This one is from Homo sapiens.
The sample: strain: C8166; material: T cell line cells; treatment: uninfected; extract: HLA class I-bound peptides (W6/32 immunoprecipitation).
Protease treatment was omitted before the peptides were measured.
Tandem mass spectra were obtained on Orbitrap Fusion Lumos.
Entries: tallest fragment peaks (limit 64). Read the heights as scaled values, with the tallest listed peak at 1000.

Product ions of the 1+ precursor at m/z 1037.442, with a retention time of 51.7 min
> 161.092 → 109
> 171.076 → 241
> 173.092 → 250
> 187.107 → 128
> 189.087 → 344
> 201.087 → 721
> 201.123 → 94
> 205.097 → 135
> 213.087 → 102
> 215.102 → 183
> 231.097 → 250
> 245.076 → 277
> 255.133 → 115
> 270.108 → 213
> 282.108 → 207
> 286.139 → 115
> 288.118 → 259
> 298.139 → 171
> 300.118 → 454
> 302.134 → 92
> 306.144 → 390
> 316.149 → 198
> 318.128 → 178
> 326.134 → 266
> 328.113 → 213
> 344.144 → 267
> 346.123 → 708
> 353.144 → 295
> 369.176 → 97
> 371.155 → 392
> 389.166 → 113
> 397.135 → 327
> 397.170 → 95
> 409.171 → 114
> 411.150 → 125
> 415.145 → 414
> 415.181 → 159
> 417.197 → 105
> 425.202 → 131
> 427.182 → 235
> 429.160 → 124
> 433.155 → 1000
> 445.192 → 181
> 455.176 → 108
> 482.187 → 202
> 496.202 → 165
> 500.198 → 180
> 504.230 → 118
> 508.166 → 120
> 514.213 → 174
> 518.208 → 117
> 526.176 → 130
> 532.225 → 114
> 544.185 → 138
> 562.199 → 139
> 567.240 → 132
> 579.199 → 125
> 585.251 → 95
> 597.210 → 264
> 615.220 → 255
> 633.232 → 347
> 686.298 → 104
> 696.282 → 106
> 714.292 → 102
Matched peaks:
433.155 int. STED
201.087 b_2
346.123 int. TED
300.118 int. EST-H2O
371.155 b_4-H2O
306.144 y_2
633.232 b_6
344.144 int. EDV
326.134 int. EDV-H2O
288.118 b_3
615.220 b_6-H2O
173.092 a_2
328.113 int. TED-H2O
316.149 int. DVT
445.192 int. TEDV
500.198 b_5-H2O
318.128 int. EST
298.139 int. DVT-H2O
205.097 y_1
518.208 b_5
389.166 b_4
714.292 b_7-H2O
Putative peptide: AESTEDVTW
Estimated probability: 99%
PTMs: none | Elemental formula: C44H64N10O19 | Calculated mass: 1036.4349 Da | Share of listed intensity explained: 50% | Cleavages seen: 7 of 8 | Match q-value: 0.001 | From protein: Fanconi anemia core complex-associated protein 20 (FAAP20, Q6NZ36) | Taxon: Homo sapiens | Precursor neutral mass: 1036.435 Da | Order not shown by the fragments: A1-E2